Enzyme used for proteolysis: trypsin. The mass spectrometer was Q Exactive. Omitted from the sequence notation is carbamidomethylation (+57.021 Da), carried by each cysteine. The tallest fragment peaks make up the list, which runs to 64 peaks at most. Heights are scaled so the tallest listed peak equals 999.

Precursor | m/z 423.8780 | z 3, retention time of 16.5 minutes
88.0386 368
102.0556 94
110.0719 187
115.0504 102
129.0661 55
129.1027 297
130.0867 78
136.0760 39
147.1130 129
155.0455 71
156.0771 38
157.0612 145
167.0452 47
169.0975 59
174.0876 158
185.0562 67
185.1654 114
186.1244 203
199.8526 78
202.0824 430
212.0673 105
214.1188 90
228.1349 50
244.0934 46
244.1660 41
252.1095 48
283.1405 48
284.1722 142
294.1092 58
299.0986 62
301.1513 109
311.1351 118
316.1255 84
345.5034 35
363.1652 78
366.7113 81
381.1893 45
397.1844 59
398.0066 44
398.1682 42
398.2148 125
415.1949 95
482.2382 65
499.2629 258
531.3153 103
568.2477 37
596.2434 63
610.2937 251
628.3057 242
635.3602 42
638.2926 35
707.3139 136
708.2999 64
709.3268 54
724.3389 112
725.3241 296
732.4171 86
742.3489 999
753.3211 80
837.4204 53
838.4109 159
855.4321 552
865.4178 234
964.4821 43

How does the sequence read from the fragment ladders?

Precursor neutral mass is 1268.612 Da (m/z 423.8780, charge state 3+).

y series, read from the C-terminus, beginning at water plus a proton (19.018):
y1 147.1130: +128.0952 = K
y2 284.1722: +137.0592 = H
y3 398.2148: +114.0426 = N
y4 499.2629: +101.0481 = T
y5 628.3057: +129.0428 = E
y6 742.3489: +114.0432 = N
y7 855.4321: +113.0832 = L/I
Last y ion to MH+: 414.19 = a gap, not read here

b series, N-terminal end first, starting from the mass of a proton (1.007):
b2 202.0824: +201.0751 = a gap, perhaps N + S
b3 316.1255: +114.0431 = N
b4 415.1949: +99.0694 = V

So far the sequence reads <gap 201.0751>NVLNETNHK, with masses in place of the unread parts. Leu and Ile weigh the same, so both are written L.

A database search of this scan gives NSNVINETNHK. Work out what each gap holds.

NS weighs 201.075, for the gap of 201.0751.
Its calculated mass is 1268.611 Da, and the precursor gives 1268.612.

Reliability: 0.99
Fragment assignments:
imm E	102.0556
imm H	110.0719
y(1)-H2O	129.1027
y(1)-NH3	130.0867
y(1)	147.1130
a(2)	174.0876
b(2)-NH3	185.0562
NV-CO internal	186.1244
b(2)	202.0824
NV internal	214.1188
IN internal	228.1349
NE internal	244.0934
NH internal	252.1095
SNV-H2O internal	283.1405
y(2)	284.1722
b(3)-NH3	299.0986
SNV internal	301.1513
b(3)	316.1255
y(6)-NH3²⁺	363.1652
y(3)-NH3	381.1893
b(4)-H2O	397.1844
b(4)-NH3	398.1682
y(3)	398.2148
b(4)	415.1949
y(4)-NH3	482.2382
y(4)	499.2629
y(5)-H2O	610.2937
y(5)	628.3057
y(6)-H2O	724.3389
y(6)-NH3	725.3241
y(6)	742.3489
y(7)-H2O	837.4204
y(7)-NH3	838.4109
y(7)	855.4321